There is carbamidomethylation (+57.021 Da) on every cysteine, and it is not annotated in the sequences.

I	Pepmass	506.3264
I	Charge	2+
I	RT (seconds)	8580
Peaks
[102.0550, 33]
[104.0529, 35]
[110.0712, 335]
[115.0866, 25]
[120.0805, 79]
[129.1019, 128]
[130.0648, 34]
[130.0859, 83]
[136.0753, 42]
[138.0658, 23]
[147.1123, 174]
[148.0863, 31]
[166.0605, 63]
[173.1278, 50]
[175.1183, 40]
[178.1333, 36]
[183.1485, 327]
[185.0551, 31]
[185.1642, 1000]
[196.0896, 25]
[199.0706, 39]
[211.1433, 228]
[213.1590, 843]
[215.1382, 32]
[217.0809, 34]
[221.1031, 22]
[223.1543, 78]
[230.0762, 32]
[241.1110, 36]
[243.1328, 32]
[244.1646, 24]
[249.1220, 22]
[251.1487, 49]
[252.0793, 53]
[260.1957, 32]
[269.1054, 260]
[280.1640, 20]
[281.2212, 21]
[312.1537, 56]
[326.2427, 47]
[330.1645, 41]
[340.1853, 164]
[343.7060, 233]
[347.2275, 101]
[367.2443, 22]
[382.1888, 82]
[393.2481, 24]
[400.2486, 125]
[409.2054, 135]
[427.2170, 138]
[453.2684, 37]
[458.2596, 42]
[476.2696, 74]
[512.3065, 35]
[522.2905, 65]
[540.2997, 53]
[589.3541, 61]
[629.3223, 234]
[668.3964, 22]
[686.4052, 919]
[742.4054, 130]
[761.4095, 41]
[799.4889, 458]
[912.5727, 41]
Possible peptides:
1) VIIPLESIK [0.99]
Mods: none
Chemical formula: C48H86N10O13
Error: +0.7 ppm
Bonds covered: 8 of 8
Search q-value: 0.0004
Observed mass: 1010.638 Da
Stretches of unproven order: none
Fragment matches:
a2	185.16
y6	686.41
b2	213.16
y7	799.49
internal IP-CO	183.15
y6++	343.71
internal IP	211.14
y1	147.11
internal PLE	340.19
internal PLES	427.22
y1-H2O	129.10
y7++	400.25
y3	347.23
y1-NH3	130.09
y4	476.27
y5	589.35
internal LES-H2O	312.15
internal PLESI	540.30
b3	326.24
y4-H2O	458.26
internal LES	330.16
y8	912.57
internal ES-H2O	199.07
internal IPLE	453.27
internal ES	217.08
E immonium	102.06
y2	260.20
internal LE	243.13
internal LE-CO	215.14
y6-H2O	668.40

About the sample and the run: Sample organism: Brugia malayi. The sample: material: whole worms; time: adult male; treatment: PNGase F deglycosylation in 18O water; extract: total tryptic peptides (no enrichment). Enzymatic digestion was performed using trypsin. The instrument in this experiment was Q Exactive.